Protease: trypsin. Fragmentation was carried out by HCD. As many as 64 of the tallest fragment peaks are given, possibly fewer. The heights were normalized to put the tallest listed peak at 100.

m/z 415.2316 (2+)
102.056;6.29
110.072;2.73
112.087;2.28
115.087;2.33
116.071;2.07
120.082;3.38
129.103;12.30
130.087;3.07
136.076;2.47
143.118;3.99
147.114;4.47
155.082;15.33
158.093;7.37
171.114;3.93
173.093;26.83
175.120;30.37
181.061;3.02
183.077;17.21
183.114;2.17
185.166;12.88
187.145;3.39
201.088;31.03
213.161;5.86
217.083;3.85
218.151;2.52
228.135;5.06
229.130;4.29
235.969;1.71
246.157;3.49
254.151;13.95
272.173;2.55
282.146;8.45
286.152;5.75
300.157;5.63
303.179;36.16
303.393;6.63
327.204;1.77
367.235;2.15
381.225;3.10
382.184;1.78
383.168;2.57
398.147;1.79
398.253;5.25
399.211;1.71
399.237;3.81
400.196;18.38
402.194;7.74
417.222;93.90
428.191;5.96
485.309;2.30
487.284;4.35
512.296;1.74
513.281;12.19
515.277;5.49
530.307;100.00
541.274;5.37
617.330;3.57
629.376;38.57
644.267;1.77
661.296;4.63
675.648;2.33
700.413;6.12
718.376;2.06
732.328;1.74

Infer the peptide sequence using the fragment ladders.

For precursor m/z 415.2316 and charge 2+: neutral mass 828.449 Da.

The y-ion series, read from the C-terminus, with a start of 19.018 (water plus a proton):
y1 175.120: +156.102 = R
y2 246.157: +71.037 = A
y3 303.179: +57.022 = G
y4 417.222: +114.043 = N
y5 530.307: +113.085 = L/I
y6 629.376: +99.069 = V
y7 700.413: +71.037 = A
From the last y ion to the intact peptide (MH+): 129.04 = E

b ladder, read from the N-terminal end, beginning with a proton (1.007):
b2 201.088: +200.081 = perhaps A + E (order unknown)
b3 300.157: +99.069 = V

Result: EAVLNGAR, 828.445 Da (calculated). The ladders do not distinguish L from I.

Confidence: 0.99
Fragment assignments:
- a1+, 102.056
- R-NH3 immonium, 112.087
- internal-AV-CO, 143.118
- y1-NH3+, 158.093
- internal-AV, 171.114
- a2+, 173.093
- y1+, 175.120
- b2-H2O+, 183.077
- internal-VL-CO, 185.166
- b2+, 201.088
- internal-VL, 213.161
- internal-LN, 228.135
- y2-NH3+, 229.130
- y2+, 246.157
- b3-H2O+, 282.146
- y3-NH3+, 286.152
- b3+, 300.157
- y3+, 303.179
- internal-VLN, 327.204
- y4-H2O+, 399.211
- y4-NH3+, 400.196
- y4+, 417.222
- y5-NH3+, 513.281
- y5+, 530.307
- y6+, 629.376
- y7+, 700.413